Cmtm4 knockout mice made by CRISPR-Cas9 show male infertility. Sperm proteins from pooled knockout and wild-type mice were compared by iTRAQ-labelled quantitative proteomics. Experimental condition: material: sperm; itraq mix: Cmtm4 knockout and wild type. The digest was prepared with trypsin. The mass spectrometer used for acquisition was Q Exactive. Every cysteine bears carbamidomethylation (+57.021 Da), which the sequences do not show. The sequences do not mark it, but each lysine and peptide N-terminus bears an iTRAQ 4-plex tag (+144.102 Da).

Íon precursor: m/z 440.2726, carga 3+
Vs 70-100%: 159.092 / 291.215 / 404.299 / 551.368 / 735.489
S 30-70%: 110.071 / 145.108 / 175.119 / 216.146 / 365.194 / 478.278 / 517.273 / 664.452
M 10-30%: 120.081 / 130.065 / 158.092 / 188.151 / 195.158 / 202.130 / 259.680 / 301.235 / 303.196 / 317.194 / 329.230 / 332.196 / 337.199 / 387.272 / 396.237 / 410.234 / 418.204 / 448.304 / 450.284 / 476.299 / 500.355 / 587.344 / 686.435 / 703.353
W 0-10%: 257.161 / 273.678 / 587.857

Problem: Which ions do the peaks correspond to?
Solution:
145.108	cleaved tag
158.092	y1-NH3
159.092	immonium W
175.119	y1
257.161	y2-NH3
273.678	b2 2+
317.194	b3 2+
387.272	y3
410.234	b4 2+
500.355	y4
686.435	y5

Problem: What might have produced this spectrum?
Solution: {"KESWILVR": "99%"}